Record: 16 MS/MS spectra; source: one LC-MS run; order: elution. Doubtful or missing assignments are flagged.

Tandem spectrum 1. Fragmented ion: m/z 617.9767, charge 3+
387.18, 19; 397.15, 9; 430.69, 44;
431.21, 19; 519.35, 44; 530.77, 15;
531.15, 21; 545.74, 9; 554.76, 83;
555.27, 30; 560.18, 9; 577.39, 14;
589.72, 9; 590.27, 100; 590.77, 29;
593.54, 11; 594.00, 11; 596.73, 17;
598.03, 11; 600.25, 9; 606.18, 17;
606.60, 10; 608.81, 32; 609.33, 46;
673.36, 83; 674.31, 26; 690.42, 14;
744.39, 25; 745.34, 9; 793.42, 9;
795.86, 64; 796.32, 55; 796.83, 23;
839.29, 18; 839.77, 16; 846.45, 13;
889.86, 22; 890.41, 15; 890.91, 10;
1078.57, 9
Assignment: (tmtpro)-VDQM(ox)EGGAAGPSASVR
Confidence in the match: 0.60
Close rivals: none close
Labelled peaks:
673.36  y7+
744.39  y8+
554.76  b8++
590.27  b9++
839.29  b15++
545.74  b8-H2O++
519.35  y5+ or b2+
674.31  y7+ isotope
745.34  y8+ isotope

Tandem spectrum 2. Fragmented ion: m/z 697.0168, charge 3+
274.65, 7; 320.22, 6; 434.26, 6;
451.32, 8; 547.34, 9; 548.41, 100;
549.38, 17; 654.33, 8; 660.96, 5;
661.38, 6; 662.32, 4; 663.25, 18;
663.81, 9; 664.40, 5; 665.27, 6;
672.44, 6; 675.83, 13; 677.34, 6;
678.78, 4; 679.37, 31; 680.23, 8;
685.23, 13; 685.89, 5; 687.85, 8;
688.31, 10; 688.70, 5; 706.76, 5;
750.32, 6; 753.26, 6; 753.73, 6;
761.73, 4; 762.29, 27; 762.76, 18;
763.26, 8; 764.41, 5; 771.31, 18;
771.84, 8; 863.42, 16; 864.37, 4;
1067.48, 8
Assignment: (tmtpro)-EGGSDLGM(ox)SGNSEPK(tmtpro)
Confidence in the match: 0.99
Close rivals: none close
Labelled peaks:
451.32  y1+
548.41  y2+
677.34  y3+
750.32  b5+
863.42  b6+
1067.48  b8+
663.25  b11++
706.76  b12++
661.38  y10-H2O++
654.33  b11-H2O++
762.29  b13-H2O++ or y12-H2O++
771.31  b13++ or y12++
549.38  y2+ isotope
864.37  b6+ isotope

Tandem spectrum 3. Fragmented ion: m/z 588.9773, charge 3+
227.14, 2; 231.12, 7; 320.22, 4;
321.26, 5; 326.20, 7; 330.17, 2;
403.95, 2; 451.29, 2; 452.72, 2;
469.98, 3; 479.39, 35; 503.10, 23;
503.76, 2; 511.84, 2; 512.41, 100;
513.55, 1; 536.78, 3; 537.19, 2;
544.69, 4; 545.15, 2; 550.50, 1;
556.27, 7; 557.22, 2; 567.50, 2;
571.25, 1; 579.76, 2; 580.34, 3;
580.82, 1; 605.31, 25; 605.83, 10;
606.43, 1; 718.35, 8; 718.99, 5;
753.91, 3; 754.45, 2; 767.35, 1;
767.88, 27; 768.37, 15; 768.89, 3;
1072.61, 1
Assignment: (tmtpro)-RGESGLPAHPEVPD
Confidence in the match: 0.90
Close rivals: none close
Labelled peaks:
231.12  y2+
330.17  y3+
556.27  y5+
452.72  b6++
1072.61  b8+
536.78  b8++
605.31  b9++
718.35  b11++
479.39  b11+++
767.88  b12++
512.41  b12+++
557.22  y5+ isotope

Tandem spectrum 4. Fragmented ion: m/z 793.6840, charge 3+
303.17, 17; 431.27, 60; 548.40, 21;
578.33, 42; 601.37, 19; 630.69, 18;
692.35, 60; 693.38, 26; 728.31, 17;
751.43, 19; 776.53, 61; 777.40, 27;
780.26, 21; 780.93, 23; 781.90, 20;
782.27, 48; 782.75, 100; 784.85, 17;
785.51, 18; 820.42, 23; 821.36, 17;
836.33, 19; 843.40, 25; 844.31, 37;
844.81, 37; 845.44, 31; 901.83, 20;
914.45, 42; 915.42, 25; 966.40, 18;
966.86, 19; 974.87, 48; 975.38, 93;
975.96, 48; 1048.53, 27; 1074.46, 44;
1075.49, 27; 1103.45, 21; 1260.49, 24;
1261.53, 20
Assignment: (tmtpro)-EYMDAC(cam)GEANNQNFQQR
Confidence in the match: 0.99
Close rivals: none close
Labelled peaks:
303.17  y2+
431.27  y3+
578.33  y4+
692.35  y5+
820.42  y6+
1048.53  y8+
728.31  b3+
843.40  b4+
914.45  b5+
1074.46  b6+
1260.49  b8+
630.69  b8++
780.26  b11++
844.31  b12++
901.83  b13++
975.38  b14++
966.40  b14-H2O++ or b14-NH3++
1103.45  a7+ or b16++
693.38  y5+ isotope
915.42  b5+ isotope
1075.49  b6+ isotope
1261.53  b8+ isotope

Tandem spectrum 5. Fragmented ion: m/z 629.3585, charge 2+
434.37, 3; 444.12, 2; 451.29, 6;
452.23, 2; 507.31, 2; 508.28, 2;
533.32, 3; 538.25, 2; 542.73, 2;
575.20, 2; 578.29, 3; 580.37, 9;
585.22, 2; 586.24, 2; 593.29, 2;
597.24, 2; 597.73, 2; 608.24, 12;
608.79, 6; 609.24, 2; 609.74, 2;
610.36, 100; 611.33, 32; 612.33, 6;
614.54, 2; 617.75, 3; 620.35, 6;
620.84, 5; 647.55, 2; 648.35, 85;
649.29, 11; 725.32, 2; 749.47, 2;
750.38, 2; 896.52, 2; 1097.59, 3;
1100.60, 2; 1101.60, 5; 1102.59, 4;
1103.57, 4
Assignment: (tmtpro)-EVDPQLPR
Confidence in the match: 0.70
Close rivals: none close
Labelled peaks:
610.36  y5+
434.37  b1+
533.32  b2+
648.35  b3+
593.29  y5-NH3+
611.33  y5+ isotope
649.29  b3+ isotope

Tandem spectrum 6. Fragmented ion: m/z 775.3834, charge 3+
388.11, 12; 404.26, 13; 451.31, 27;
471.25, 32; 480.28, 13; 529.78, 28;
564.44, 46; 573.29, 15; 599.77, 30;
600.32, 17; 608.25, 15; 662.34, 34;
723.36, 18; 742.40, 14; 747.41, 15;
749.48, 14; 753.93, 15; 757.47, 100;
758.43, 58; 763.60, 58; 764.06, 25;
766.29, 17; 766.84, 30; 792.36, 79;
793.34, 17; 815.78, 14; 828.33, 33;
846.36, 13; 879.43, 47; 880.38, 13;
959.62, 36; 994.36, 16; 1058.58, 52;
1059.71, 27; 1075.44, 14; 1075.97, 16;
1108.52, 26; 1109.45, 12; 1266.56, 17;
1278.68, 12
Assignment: (tmtpro)-ELDPSLVSANDSPSGM(ox)QTR
Confidence in the match: 0.99
Close rivals: none close
Labelled peaks:
404.26  y3+
608.25  y5+
792.36  y7+
879.43  y8+
994.36  y9+
1108.52  y10+
1266.56  y12+
662.34  b3+
846.36  b5+
959.62  b6+
480.28  b6++
1058.58  b7+
529.78  b7++
723.36  b11++
766.84  b12++
815.78  b13++
1075.97  b18++
599.77  b9-H2O++
793.34  y7+ isotope
880.38  y8+ isotope
1059.71  b7+ isotope
1109.45  y10+ isotope

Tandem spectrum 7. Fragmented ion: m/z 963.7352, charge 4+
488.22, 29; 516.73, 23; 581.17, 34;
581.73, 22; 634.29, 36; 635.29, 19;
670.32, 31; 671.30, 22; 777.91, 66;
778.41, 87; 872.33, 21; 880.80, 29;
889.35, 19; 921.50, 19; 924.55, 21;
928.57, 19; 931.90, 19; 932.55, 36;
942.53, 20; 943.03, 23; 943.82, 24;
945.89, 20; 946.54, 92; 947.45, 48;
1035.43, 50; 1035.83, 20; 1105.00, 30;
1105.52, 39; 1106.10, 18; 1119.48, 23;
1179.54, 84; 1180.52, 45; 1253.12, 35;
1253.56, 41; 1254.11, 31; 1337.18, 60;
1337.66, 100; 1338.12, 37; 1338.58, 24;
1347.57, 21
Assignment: (tmtpro)-AEEPM(ox)ATEPAPAGAPGDLGSQPPAAK(tmtpro)DPSPSVQG
Confidence in the match: 0.60
Close rivals: none close
Labelled peaks:
1105.52  y20++
1253.56  y24++
1337.66  y26++
634.29  b3+
1179.54  b8+
1347.57  b10+
921.50  a6+
635.29  b3+ isotope
1180.52  b8+ isotope

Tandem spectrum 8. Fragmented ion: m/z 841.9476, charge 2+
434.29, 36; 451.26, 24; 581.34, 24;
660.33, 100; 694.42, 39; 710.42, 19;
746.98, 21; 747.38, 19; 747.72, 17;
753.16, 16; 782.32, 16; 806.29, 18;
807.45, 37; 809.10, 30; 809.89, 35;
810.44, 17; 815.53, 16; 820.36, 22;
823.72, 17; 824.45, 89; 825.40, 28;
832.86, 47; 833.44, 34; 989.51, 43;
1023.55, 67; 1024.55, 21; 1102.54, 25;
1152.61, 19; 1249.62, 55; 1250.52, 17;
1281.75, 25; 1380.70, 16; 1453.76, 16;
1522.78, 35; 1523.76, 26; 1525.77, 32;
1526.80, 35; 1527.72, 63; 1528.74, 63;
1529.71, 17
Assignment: (tmtpro)-EFILTDEEVQR
Confidence in the match: 0.99
Close rivals: none close
Labelled peaks:
660.33  y5+
989.51  y8+
1102.54  y9+
1249.62  y10+
434.29  b1+
581.34  b2+
694.42  b3+
807.45  b4+
1023.55  b6+
1152.61  b7+
1281.75  b8+
1380.70  b9+
832.86  precursor-H2O++
1024.55  b6+ isotope
1250.52  y10+ isotope

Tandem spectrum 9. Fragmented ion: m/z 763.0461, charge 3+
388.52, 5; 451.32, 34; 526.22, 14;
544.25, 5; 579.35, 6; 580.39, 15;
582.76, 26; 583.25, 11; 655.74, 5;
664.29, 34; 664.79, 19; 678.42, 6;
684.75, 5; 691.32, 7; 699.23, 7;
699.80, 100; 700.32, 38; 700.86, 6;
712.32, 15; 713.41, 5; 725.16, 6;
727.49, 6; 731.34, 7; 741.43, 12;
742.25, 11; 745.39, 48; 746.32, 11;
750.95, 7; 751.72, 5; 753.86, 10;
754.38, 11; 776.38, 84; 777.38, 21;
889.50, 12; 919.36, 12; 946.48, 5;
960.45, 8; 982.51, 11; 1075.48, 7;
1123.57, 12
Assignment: (tmtpro)-VEM(ox)ENQIYAIPEDIM(ox)R
Confidence in the match: 0.90
Close rivals: none close
Labelled peaks:
776.38  y6+
889.50  y7+
960.45  y8+
1123.57  y9+
664.29  b8++
699.80  b9++
777.38  y6+ isotope

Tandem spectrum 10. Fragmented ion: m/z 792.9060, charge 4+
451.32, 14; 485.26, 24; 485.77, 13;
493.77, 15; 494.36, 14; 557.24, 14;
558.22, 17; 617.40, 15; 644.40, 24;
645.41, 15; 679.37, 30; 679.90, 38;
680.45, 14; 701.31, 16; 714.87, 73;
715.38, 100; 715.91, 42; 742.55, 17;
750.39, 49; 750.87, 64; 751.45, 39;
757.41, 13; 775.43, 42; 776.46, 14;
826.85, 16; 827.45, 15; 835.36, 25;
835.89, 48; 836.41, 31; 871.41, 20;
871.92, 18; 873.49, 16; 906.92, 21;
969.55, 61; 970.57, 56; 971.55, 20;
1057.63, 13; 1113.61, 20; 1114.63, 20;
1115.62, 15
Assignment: (tmtpro)-ALQAGQLENQAAPDDTQGSPDLGAVELR
Confidence in the match: 0.90
Close rivals: none close
Labelled peaks:
644.40  y6+
757.41  y7+
969.55  y9+
485.26  y9++
1113.61  y11+
835.89  y16++
871.41  y17++
906.92  y18++
617.40  b3+
873.49  b6+

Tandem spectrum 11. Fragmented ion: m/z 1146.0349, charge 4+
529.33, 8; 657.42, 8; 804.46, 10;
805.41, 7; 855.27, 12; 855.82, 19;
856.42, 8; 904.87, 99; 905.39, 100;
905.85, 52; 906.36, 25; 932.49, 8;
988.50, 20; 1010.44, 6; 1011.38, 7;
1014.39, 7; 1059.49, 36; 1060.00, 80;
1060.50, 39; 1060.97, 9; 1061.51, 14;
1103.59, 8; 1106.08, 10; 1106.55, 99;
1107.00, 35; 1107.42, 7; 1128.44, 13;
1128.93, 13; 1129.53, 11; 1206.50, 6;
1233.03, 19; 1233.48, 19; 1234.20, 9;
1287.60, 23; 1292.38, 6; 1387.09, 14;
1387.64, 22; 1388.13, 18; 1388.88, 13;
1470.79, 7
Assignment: (tmtpro)-AADDREEDGC(cam)SQAVPLVPLTEENEEAM(ox)ENEQFQQLLR
Confidence in the match: 0.90
Close rivals: none close
Labelled peaks:
529.33  y4+
657.42  y5+
804.46  y6+
932.49  y7+
1233.03  y20++
1387.64  y23++
1206.50  b8+
855.82  b13++
905.39  b14++
1010.44  b16++
1060.00  b17++
1287.60  y10-NH3+

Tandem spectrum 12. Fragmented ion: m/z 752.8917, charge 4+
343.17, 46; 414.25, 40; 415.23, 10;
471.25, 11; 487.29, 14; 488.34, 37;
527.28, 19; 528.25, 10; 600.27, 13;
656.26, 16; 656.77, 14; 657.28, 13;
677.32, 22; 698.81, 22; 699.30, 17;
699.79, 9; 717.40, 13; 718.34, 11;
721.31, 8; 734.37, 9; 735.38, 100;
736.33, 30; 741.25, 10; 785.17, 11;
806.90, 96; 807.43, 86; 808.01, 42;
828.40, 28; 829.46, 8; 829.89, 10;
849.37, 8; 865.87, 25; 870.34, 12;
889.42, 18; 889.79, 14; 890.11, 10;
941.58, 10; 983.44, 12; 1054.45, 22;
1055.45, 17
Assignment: (tmtpro)-GAGPQLLEELDNAPGSDAAELELAPAR
Confidence in the match: 0.90
Close rivals: none close
Labelled peaks:
343.17  y3+
414.25  y4+
527.28  y5+
656.26  y6+
698.81  y14++
734.37  y15++
849.37  y17++
828.40  b6+
941.58  b7+
806.90  b13++
829.46  b6+ isotope

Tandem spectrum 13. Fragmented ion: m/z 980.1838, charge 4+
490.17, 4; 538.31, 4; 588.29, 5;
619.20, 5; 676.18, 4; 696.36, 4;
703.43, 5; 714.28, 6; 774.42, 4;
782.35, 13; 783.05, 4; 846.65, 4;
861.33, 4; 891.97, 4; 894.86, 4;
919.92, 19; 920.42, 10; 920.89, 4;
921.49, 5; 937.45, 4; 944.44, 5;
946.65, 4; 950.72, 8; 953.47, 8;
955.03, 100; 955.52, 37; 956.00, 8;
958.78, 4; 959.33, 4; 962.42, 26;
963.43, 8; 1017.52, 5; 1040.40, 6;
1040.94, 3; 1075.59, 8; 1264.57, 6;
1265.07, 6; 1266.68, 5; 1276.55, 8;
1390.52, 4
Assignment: (tmtpro)-LGLDAGDEYEDENLYEGLNLDDC(cam)SMYEDISR
Confidence in the match: 0.90
Close rivals: none close
Labelled peaks:
490.17  y4+
619.20  y5+
782.35  y6+
1390.52  y11+
958.78  y16++
1040.40  y17++
588.29  b3+
703.43  b4+
774.42  b5+
946.65  b7+
1075.59  b8+
919.92  b14++
1264.57  b20++
950.72  y16-NH3++

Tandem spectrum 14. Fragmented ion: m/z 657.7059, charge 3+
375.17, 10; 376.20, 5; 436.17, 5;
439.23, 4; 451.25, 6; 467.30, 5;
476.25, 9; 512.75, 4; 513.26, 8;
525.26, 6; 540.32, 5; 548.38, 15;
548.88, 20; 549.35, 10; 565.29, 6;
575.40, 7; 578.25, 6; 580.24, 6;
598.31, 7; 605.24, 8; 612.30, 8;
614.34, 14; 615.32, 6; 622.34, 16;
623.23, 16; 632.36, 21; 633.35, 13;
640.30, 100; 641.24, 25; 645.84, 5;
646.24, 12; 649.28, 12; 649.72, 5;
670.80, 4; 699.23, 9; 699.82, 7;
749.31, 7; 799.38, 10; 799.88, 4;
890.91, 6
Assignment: (tmtpro)-GFTPVAFAMLGVTTVR
Confidence in the match: 0.90
Close rivals: none close
Labelled peaks:
375.17  y3+
476.25  y4+
575.40  y5+
632.36  y6+
699.23  b11++
799.38  b13++

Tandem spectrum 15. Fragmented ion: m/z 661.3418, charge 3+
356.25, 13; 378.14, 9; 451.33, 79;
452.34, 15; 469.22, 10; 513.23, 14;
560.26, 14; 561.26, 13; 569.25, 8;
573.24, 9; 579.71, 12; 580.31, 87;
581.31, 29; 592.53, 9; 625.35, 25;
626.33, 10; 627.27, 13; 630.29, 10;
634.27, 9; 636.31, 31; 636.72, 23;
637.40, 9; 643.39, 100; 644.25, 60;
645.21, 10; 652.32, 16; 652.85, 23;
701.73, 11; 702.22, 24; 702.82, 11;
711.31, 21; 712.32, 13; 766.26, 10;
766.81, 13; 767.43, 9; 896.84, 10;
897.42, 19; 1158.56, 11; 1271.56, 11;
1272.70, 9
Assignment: (ac)-M(ox)EQLNELELLMEK(tmtpro)
Confidence in the match: 0.99
Close rivals: none close
Labelled peaks:
451.33  y1+
580.31  y2+
711.31  y3+
356.25  y3++
469.22  y5++
897.42  y12++
560.26  b4+
1158.56  b9+
579.71  b9++
1271.56  b10+
636.31  b10++
701.73  b11++
766.81  b12++
702.82  y9-H2O++
627.27  b10-H2O++
452.34  y1+ isotope
581.31  y2+ isotope
1272.70  b10+ isotope

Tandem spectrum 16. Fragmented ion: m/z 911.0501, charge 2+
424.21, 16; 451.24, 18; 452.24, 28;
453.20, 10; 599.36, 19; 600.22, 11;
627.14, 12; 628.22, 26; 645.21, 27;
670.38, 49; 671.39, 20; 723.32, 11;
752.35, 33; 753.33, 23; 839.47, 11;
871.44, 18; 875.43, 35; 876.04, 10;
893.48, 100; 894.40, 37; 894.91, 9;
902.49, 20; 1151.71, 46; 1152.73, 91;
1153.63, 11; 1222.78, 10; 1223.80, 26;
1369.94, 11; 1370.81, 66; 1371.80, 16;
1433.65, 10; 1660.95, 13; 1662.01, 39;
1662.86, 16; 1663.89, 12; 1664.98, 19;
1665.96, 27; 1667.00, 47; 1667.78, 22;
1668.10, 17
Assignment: (tmtpro)-FFAPALISVSLPVR
Confidence in the match: 0.90
Close rivals: none close
Labelled peaks:
1151.71  y11+
1222.78  y12+
1369.94  y13+
452.24  b1+
599.36  b2+
424.21  a1+
670.38  y6+ or b3+
453.20  b1+ isotope

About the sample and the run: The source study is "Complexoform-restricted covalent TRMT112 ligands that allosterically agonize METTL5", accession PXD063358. Sample source (organism): Homo sapiens. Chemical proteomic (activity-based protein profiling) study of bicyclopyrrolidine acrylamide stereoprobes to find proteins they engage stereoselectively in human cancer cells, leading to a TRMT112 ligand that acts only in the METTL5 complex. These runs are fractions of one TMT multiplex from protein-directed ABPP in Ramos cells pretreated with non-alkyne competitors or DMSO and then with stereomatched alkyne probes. Ramos cells treated with competitors (50 µM, 3 h) then alkyne probes (10 µM, 1 h); lysate click-conjugated to biotin-azide, streptavidin-enriched, on-bead trypsin digest, TMT labelled, fractionated; C18 nanoLC, Orbitrap MS3-based TMT quantification. Sample conditions: strain: Ramos; material: cells; extract: streptavidin enrichment of probe-labelled proteins (protein-directed ABPP); method: TMT multiplex, MS3, Orbitrap; multiplexed conditions: DMSO or competitors FWG-1A, FWG-1B, FWG-2A, FWG-2B (50 µM, 3 h) followed by alkyne probes FWG-3A, FWG-3B, FWG-4A, FWG-4B (10 µM, 1 h); fraction: 04. Peptides were produced with trypsin as the protease. Fragmentation: CID. MS2 resolution: low (0.5 m/z tolerance).